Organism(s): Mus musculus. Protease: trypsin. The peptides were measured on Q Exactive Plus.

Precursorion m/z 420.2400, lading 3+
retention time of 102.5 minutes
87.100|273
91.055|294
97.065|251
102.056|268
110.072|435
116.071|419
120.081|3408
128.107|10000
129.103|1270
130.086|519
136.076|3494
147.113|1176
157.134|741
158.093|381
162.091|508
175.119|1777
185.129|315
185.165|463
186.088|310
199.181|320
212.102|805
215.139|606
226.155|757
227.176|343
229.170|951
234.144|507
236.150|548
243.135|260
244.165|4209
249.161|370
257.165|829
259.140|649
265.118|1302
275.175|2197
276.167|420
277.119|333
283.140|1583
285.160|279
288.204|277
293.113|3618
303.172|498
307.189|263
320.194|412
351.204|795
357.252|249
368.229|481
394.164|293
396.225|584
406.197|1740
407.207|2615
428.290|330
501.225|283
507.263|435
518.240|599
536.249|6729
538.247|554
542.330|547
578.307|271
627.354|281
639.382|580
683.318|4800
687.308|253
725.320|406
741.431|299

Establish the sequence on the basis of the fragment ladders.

The precursor ion at m/z 420.2400 carries charge 3+, so its neutral mass is 1257.698 Da.

Reading from the C-terminal end, the y series starts at water plus a proton (19.018):
y1 147.113: +128.095 = K
y2 244.165: +97.052 = P
y3 357.252: +113.087 = L/I
y4 428.290: +71.038 = A
y5 542.330: +114.040 = N
y6 639.382: +97.052 = P
Gap from the last y ion to MH+: 619.32 = a gap, not read here

b ions in order from the N-terminus, measured from a proton (1.007):
b2 293.113: +292.106 = a gap consistent with E + Y
b3 406.197: +113.084 = L/I

b 406.197 plus y 639.382 differs from the neutral mass plus two protons by 214.13 = a gap consistent with L/I + T

That gives {292.106}L{214.13}PNALPK; these steps do not settle the rest. I and L are not distinguished.

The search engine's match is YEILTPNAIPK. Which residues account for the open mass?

The gap of 292.106 is YE, calculated 292.106.
The gap of 214.13 is LT, calculated 214.132.
Whole peptide: calculated 1257.697 Da, measured 1257.698.

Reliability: 99%
Marked peaks: y2 244.165 | b2 293.113 | immonium Y 136.076 | b3 406.197 | int(PNA) 283.140 | a2 265.118 | y1-H2O 129.103 | y1 147.113 | y2-H2O 226.155 | int(PNAI) 396.225 | y6 639.382 | y5 542.330 | y1-NH3 130.086 | y6(2+) 320.194 | y4 428.290 | immonium E 102.056 | y3 357.252